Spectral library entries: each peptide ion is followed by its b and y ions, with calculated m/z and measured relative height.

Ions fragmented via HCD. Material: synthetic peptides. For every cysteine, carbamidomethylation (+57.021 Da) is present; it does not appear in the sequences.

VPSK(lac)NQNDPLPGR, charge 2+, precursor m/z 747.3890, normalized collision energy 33
175.119 : 7 y1
197.128 : 7 b2
232.140 : 5 y2
284.160 : 3 b3
329.193 : 50 y3
442.277 : 2 y4
484.277 : 5 b4
539.330 : 100 y5
598.320 : 4 b5
605.812 : 2 y10++
649.328 : 1 y11++
654.357 : 3 y6
697.855 : 36 y12++
726.378 : 3 b6
768.400 : 8 y7
840.421 : 1 b7
896.458 : 8 y8
955.448 : 19 b8
1010.501 : 23 y9
1165.585 : 4 b10
1210.617 : 9 y10
1297.650 : 22 y11
1394.702 : 5 y12

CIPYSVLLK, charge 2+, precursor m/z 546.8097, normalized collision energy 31
147.113 : 33 y1
260.197 : 15 y2
274.122 : 36 b2
373.281 : 12 y3
410.252 : 31 y7++
472.349 : 8 y4
559.381 : 8 y5
722.445 : 7 y6
819.497 : 100 y7
833.423 : 11 b7
932.582 : 1 y8

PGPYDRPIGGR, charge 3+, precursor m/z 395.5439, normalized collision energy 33
155.081 : 21 b2
175.119 : 15 y1
232.140 : 1 y2
250.153 : 2 y5++
252.134 : 1 b3
289.162 : 7 y3
328.204 : 38 y6++
343.666 : 1 b6++
385.717 : 10 y7++
402.246 : 3 y4
415.198 : 1 b4
467.249 : 31 y8++
499.299 : 33 y5
515.775 : 41 y9++
544.286 : 100 y10++
655.400 : 1 y6
686.326 : 1 b6
770.427 : 1 y7
783.378 : 1 b7

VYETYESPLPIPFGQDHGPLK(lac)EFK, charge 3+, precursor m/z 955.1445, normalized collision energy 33
147.113 : 17 y1
263.139 : 30 b2
294.181 : 14 y2
392.182 : 11 b3
786.396 : 100 y13++
833.477 : 10 y6
890.498 : 16 y7
891.465 : 40 y15++
948.007 : 9 y16++
996.533 : 11 y17++
1027.557 : 24 y8
1040.049 : 16 y18++
1327.664 : 16 y11
1571.785 : 64 y13
1781.922 : 23 y15

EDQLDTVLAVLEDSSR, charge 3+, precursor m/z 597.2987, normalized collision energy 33
175.119 : 10 y1
245.077 : 3 b2
262.151 : 5 y2
349.183 : 40 y3
353.672 : 6 y6++
373.135 : 9 b3
403.206 : 2 y7++
464.210 : 45 y4
486.219 : 4 b4
593.253 : 94 y5
601.246 : 5 b5
702.294 : 12 b6
706.337 : 100 y6
801.362 : 22 b7
805.405 : 47 y7
876.442 : 47 y8
914.447 : 9 b8
985.484 : 9 b9
989.526 : 15 y9

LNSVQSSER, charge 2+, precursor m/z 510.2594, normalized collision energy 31
175.119 : 33 y1
228.134 : 59 b2
303.646 : 5 y5++
304.162 : 6 y2
315.166 : 19 b3
391.194 : 11 y3
414.235 : 2 b4
453.717 : 1 y8++
478.226 : 47 y4
542.293 : 1 b5
606.284 : 96 y5
629.325 : 1 b6
705.353 : 91 y6
792.385 : 100 y7
906.428 : 33 y8

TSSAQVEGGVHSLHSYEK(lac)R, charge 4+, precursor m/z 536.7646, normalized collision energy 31
175.119 : 16 y1
188.121 : 1 y2++
189.087 : 72 b2
276.119 : 5 b3
334.174 : 2 y4++
347.156 : 4 b4
375.235 : 27 y2
377.690 : 4 y5++
410.207 : 14 y9+++
443.230 : 3 y10+++
446.220 : 11 y6++
462.237 : 1 y11+++
475.215 : 13 b5
481.244 : 20 y12+++
493.239 : 1 b15+++
504.278 : 14 y3
524.258 : 11 y13+++
546.278 : 13 y8++
557.281 : 14 y14+++
574.283 : 3 b6
599.967 : 5 y15+++
614.807 : 39 y9++
623.646 : 5 y16+++
627.310 : 1 b13++
652.657 : 5 y17+++
664.341 : 7 y10++
667.341 : 15 y4
681.668 : 2 y18+++
692.852 : 17 y11++
703.326 : 1 b7
721.363 : 95 y12++
739.355 : 1 b15++
754.373 : 37 y5
760.347 : 1 b8
785.884 : 100 y13++
835.418 : 83 y14++
891.432 : 40 y6
899.448 : 12 y15++
934.966 : 4 y16++
978.482 : 1 y17++
1004.516 : 9 y7
1053.496 : 1 b11
1091.548 : 17 y8
1228.607 : 4 y9
1327.675 : 1 y10
1441.718 : 1 y12
1669.829 : 1 y14

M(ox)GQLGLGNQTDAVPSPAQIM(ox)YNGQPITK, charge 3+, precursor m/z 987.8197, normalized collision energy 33
147.113 : 15 y1
205.064 : 9 b2
248.160 : 42 y2
333.123 : 32 b3
361.245 : 4 y3
446.207 : 12 b4
458.297 : 100 y4
503.228 : 10 b5
586.356 : 2 y5
616.312 : 18 b6
643.377 : 23 y6
673.334 : 6 b7
738.879 : 14 y13++
757.420 : 17 y7
787.377 : 7 b8
830.922 : 7 y15++
915.435 : 4 b9
920.484 : 21 y8
1067.519 : 19 y9
1131.510 : 7 b11
1173.573 : 20 y22++
1180.603 : 12 y10
1202.547 : 12 b12
1301.615 : 9 b13
1308.662 : 5 y11
1476.752 : 7 y13
1660.836 : 6 y15

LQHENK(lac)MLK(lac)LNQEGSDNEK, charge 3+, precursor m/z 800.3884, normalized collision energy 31
147.113 : 17 y1
242.150 : 14 b2
276.155 : 9 y2
379.209 : 14 b3
390.198 : 28 y3
411.709 : 36 b6++
453.694 : 2 y8++
477.229 : 17 b7++
505.225 : 22 y4
508.251 : 3 b4
533.771 : 9 b8++
567.257 : 6 y10++
592.257 : 14 y5
622.294 : 20 b5
633.829 : 36 b9++
649.279 : 93 y6
667.315 : 5 y11++
690.371 : 5 b10++
747.393 : 5 b11++
778.321 : 59 y7
789.377 : 2 y13++
811.422 : 2 b12++
822.410 : 49 b6
875.943 : 2 b13++
889.435 : 1 y14++
906.380 : 21 y8
946.457 : 1 y15++
953.451 : 60 b7
1005.483 : 5 b16++
1020.423 : 100 y9
1066.535 : 82 b8
1079.508 : 3 y17++
1133.507 : 48 y10
1266.651 : 21 b9
1333.623 : 17 y11
1379.735 : 8 b10
1446.707 : 2 y12
1621.837 : 1 b12

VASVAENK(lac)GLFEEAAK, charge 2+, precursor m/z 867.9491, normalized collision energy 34
147.113 : 69 y1
171.113 : 80 b2
218.150 : 28 y2
258.145 : 100 b3
289.187 : 42 y3
418.230 : 36 y4
547.272 : 35 y5
694.341 : 50 y6
759.378 : 14 b14++
807.425 : 16 y7
864.446 : 87 y8
1064.562 : 34 y9
1178.605 : 48 y10
1307.648 : 40 y11
1378.685 : 64 y12
1517.748 : 10 b14
1564.785 : 10 y14

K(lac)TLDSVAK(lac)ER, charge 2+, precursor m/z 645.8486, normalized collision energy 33
175.119 : 15 y1
302.171 : 29 b2
304.162 : 7 y2
381.211 : 1 y6++
415.255 : 10 b3
495.267 : 1 y8++
504.278 : 10 y3
530.282 : 6 b4
575.315 : 30 y4
617.314 : 1 b5
674.383 : 16 y5
716.383 : 1 b6
761.415 : 50 y6
787.420 : 1 b7
876.442 : 66 y7
989.526 : 100 y8
1090.574 : 47 y9

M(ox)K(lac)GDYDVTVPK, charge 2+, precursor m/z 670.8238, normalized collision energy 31
147.113 : 16 y1
244.166 : 100 y2
343.234 : 7 y3
348.159 : 13 b2
399.652 : 1 b6++
405.180 : 3 b3
411.224 : 5 y7++
444.282 : 3 y4
449.187 : 1 b7++
499.710 : 2 b8++
520.207 : 2 b4
543.350 : 4 y5
597.306 : 1 y10++
658.377 : 5 y6
683.271 : 3 b5
798.297 : 6 b6
821.440 : 3 y7
897.366 : 3 b7
936.467 : 5 y8
993.489 : 20 y9
998.414 : 3 b8
1097.482 : 1 b9
1193.605 : 1 y10

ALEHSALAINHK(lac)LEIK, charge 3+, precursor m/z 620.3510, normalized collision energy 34
147.113 : 100 y1
185.128 : 42 b2
226.119 : 11 b4++
260.197 : 59 y2
389.239 : 14 y3
420.253 : 12 y6++
502.324 : 18 y4
538.262 : 21 b5
579.307 : 17 b11++
609.299 : 33 b6
702.440 : 16 y5
704.912 : 39 y12++
722.383 : 38 b7
735.907 : 15 b13++
773.441 : 18 y13++
793.420 : 59 b8
800.428 : 44 b14++
839.499 : 25 y6
906.504 : 13 b9
953.541 : 38 y7
1066.625 : 13 y8
1157.606 : 19 b11